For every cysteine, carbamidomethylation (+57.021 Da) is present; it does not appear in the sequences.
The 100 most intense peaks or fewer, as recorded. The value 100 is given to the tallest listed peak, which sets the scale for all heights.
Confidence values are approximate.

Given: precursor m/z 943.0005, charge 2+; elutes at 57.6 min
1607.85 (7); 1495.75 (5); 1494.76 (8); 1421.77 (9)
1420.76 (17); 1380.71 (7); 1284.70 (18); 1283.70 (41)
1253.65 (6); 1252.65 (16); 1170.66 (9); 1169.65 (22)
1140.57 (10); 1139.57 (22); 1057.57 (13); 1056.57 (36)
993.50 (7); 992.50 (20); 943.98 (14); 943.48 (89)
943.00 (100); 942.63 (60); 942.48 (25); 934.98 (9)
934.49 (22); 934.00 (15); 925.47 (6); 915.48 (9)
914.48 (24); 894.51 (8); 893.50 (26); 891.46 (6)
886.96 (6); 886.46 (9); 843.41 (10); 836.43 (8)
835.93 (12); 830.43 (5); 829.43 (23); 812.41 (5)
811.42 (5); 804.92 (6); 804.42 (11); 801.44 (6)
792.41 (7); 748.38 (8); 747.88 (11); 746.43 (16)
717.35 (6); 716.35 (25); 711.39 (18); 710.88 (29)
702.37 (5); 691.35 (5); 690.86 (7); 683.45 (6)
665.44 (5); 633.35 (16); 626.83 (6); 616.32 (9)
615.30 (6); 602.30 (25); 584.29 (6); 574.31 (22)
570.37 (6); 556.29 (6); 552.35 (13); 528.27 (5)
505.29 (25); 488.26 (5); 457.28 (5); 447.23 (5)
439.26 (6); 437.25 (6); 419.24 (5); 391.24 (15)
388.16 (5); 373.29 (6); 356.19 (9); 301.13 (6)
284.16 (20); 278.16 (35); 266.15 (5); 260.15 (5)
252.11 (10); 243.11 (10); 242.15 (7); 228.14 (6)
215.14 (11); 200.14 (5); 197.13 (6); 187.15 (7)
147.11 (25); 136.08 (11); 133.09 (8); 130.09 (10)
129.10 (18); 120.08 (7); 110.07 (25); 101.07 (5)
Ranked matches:
1. LTSYHNLYFLQNLMK, secure
Matched intensity: 75%; Bonds covered: 14 of 14
Labelled peaks:
101.07 immonium Q
110.07 immonium H
120.08 immonium F
129.10 y1-H2O
130.09 y1-NH3
136.08 immonium Y
147.11 y1
187.15 a2
197.13 b2-H2O
200.14 internal-NL-CO
215.14 b2
228.14 internal-NL
242.15 internal-LQ
243.11 internal-QN
252.11 internal-HN
260.15 y2-H2O
278.16 y2
284.16 b3-H2O
301.13 internal-YH
388.16 internal-SYH
391.24 y3
447.23 b4-H2O
488.26 y4-NH3
505.29 y4
528.27 internal-YHNL
574.31 a5
584.29 b5-H2O
602.30 b5
616.32 y5-NH3
626.83 b10^2+
633.35 y5
690.86 b11^2+
702.37 y11-NH3^2+
710.88 y11^2+
711.39 y11^2+ M+1
716.35 b6
717.35 b6 M+1
746.43 y6
747.88 b12^2+
748.38 b12^2+ M+1
792.41 y12^2+
801.44 a7
804.42 b13^2+
804.92 b13^2+ M+1
811.42 b7-H2O
812.41 b7-NH3
829.43 b7
830.43 b7 M+1
835.93 y13^2+
836.43 y13^2+ M+1
886.46 y14^2+
886.96 y14^2+ M+1
893.50 y7
894.51 y7 M+1
934.00 prec-H2O^2+
934.49 prec-NH3^2+
934.98 prec-NH3^2+ M+1
943.00 prec^2+
992.50 b8
993.50 b8 M+1
1056.57 y8
1057.57 y8 M+1
1139.57 b9
1140.57 b9 M+1
1169.65 y9
1170.66 y9 M+1
1252.65 b10
1283.70 y10
1284.70 y10 M+1
1380.71 b11
1420.76 y11
1421.77 y11 M+1
1494.76 b12
1495.75 b12 M+1
1607.85 b13

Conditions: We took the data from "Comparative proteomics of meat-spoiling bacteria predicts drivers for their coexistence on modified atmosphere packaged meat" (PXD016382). Experimental condition: material: bacterial cells; medium: meat simulation medium; time: exponential growth phase. Cleavage enzyme: trypsin. Spectra were recorded on Q Exactive HF-X using HCD fragmentation.